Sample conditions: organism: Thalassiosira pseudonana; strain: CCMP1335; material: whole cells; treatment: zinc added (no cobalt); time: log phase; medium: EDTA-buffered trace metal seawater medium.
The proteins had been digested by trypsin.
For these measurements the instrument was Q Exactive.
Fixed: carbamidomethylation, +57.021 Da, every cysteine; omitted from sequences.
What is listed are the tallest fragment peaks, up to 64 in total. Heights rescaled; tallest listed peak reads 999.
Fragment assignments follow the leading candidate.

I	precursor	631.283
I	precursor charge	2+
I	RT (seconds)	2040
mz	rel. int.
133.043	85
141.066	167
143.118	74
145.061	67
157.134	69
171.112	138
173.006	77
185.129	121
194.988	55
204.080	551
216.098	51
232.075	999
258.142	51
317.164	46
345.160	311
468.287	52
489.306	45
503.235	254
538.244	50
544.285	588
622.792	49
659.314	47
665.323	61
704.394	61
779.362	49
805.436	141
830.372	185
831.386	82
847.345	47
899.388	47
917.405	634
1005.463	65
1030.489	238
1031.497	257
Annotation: y5 at 544.29, y6 +D at 659.31, y8 +GN at 830.37, y9 +S at 917.41, y10 +I at 1030.49, b2 +CA at 232.08, b3 +I at 345.16, y9-H2O at 899.39, a1 at 133.04, a2 at 204.08, a3 at 317.16, internal SG at 145.06, internal AI-CO at 157.13, internal AI at 185.13, internal NT at 216.10, y10 isotope at 1031.50
Sequence: CAISGNDPNTGR, probable, 90%
Mods: only the fixed ones
Backbone bonds with an ion: 5 of 11
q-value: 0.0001
Measured neutral mass: 1260.551 Da